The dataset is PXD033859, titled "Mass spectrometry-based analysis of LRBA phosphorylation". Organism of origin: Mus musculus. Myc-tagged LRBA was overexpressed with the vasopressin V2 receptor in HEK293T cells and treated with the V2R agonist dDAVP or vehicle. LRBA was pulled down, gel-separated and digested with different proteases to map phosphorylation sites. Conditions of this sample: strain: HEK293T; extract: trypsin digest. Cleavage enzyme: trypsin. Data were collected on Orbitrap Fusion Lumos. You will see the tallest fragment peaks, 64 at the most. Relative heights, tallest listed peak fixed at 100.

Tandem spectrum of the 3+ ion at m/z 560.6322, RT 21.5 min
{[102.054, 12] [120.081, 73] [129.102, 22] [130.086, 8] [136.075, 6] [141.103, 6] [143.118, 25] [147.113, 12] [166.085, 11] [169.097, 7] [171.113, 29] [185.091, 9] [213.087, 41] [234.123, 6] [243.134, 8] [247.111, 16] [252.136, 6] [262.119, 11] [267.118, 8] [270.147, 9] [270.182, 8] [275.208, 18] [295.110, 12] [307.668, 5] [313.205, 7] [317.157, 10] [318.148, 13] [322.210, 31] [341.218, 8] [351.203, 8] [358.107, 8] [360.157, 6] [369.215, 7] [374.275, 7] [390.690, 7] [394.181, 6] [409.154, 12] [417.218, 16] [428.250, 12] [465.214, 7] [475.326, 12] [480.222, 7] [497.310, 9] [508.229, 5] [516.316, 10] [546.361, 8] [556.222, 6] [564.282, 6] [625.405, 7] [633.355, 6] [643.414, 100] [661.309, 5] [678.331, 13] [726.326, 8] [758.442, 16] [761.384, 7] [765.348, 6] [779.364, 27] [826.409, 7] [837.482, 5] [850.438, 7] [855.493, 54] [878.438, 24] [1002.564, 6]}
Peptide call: VAVM(ox)FNFPDPATVKK - 0.99
PTMs: oxidation on M4 | Share of listed intensity explained: 78% | Cleavages seen: 13 of 14 | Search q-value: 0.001
Marked peaks: 147.113 [y(1)+], 275.208 [y(2)+], 374.275 [y(3)+], 475.326 [y(4)+], 546.361 [y(5)+], 643.414 [y(6)+], 322.210 [y(6)++], 758.442 [y(7)+], 855.493 [y(8)+], 428.250 [y(8)++], 1002.564 [y(9)+], 171.113 [b(2)+], 270.182 [b(3)+], 417.218 [b(4)+], 564.282 [b(5)+], 678.331 [b(6)+], 129.102 [y(1)-H2O+], 130.086 [y(1)-NH3+], 625.405 [y(6)-H2O+], 313.205 [y(6)-H2O++], 837.482 [y(8)-H2O+], 661.309 [b(6)-NH3+], 143.118 [a(2)+], 141.103 [int. PA-CO], 169.097 [int. PA], 185.091 [int. PD-CO], 213.087 [int. PD], 234.123 [int. FN-CO], 247.111 [int. VM(ox)], 252.136 [int. PAT-H2O], 262.119 [int. FN], 267.118 [int. M(ox)F-CO], 270.147 [int. PAT], 295.110 [int. M(ox)F], 318.148 [int. AVM(ox)], 360.157 [int. FPD], 369.215 [int. PATV], 394.181 [int. VM(ox)F], 409.154 [int. M(ox)FN], 465.214 [int. AVM(ox)F], 497.310 [int. PATVK], 556.222 [int. M(ox)FNF], 120.081 [imm(F)]